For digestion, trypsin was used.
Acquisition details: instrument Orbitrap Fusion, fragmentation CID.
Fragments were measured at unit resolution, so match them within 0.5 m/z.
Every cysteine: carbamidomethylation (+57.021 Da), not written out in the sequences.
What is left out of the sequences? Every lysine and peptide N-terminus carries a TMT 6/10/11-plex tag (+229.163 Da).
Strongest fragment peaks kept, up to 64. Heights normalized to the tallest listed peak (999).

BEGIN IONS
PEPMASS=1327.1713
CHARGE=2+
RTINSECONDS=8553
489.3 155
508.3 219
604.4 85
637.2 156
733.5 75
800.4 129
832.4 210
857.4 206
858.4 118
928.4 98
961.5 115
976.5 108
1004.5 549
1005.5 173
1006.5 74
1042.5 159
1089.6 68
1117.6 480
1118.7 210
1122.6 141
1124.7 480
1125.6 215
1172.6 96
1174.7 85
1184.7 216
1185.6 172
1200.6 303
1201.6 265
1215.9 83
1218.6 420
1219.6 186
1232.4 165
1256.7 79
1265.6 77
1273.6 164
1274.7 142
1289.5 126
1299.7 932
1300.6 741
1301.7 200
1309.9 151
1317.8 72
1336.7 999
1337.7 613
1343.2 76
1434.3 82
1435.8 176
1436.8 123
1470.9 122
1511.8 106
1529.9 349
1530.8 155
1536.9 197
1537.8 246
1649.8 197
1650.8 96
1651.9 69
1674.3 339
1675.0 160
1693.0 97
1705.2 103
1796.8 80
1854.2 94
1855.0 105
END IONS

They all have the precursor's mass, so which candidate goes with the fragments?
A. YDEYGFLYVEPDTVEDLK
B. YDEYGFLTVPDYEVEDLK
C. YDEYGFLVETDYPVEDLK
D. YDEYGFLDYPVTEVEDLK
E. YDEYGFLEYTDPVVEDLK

Candidate B.

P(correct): 99%
Marked peaks: 489.3 (y2) | 508.3 (b2) | 604.4 (y3) | 637.2 (b3) | 733.5 (y4) | 800.4 (b4) | 832.4 (y5) | 857.4 (b5) | 858.4 (b5 iso1) | 961.5 (y6) | 976.5 (a6) | 1004.5 (b6) | 1005.5 (b6 iso1) | 1089.6 (a7) | 1117.6 (b7) | 1118.7 (b7 iso1) | 1124.7 (y7) | 1125.6 (y7 iso1) | 1200.6 (b8-18) | 1201.6 (b8-18 iso1) | 1218.6 (b8) | 1219.6 (b8 iso1) | 1299.7 (b9-18) | 1300.6 (b9-18 iso1) | 1317.8 (b9) | 1336.7 (y9) | 1337.7 (y9 iso1) | 1435.8 (y10) | 1436.8 (y10 iso1) | 1511.8 (b11-18) | 1529.9 (b11) | 1530.8 (b11 iso1) | 1536.9 (y11) | 1649.8 (y12) | 1650.8 (y12 iso1) | 1796.8 (y13)